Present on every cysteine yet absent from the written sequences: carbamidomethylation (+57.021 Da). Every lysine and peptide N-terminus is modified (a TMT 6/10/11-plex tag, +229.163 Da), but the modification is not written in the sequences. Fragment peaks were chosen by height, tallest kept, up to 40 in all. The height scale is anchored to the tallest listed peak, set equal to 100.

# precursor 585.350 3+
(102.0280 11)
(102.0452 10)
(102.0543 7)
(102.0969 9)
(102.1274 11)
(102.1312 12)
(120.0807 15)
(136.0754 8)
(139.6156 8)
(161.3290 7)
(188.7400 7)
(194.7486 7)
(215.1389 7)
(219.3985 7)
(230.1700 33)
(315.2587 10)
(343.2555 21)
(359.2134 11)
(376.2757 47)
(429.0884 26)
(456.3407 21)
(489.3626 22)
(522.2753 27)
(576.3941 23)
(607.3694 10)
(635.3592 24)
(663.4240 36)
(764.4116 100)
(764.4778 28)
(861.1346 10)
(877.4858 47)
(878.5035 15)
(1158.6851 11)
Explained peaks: 376.2757 = y1 +K, 489.3626 = y2 +I, 576.3941 = y3 +S, 663.4240 = y4 +S, 764.4778 = y5 +T, 359.2134 = b1 +E, 522.2753 = b2 +Y, 635.3592 = b3 +I, 764.4116 = b4 +E, 877.4858 = b5 +I, 607.3694 = a3, 215.1389 = int IT, 102.0543 = imm. E, 136.0754 = imm. Y, 230.1700 = whole tag
Hits:
1. EYIEIITSSIK	very high
Modifications: only the fixed ones | Formula: C75[13C]8H138N14[15N]2O24 | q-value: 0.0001 | Source protein: Protein BRICK1 (Brk1, A6IBT1) | Position in protein: 20-30 | Species: Rattus norvegicus | Measured neutral mass: 1753.028 Da | Order not fixed by the main ion series: none

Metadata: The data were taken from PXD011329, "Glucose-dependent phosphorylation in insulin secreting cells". The sample was obtained from Rattus norvegicus. The sample: strain: INS-1E; material: cell lysate; medium: Krebs-Ringer bicarbonate HEPES buffer; multiplexed conditions: high glucose 16.7 mM and low glucose 2.5 mM at 5, 30 and 60 min. Proteins were digested with trypsin. These spectra were measured on LTQ Orbitrap Elite.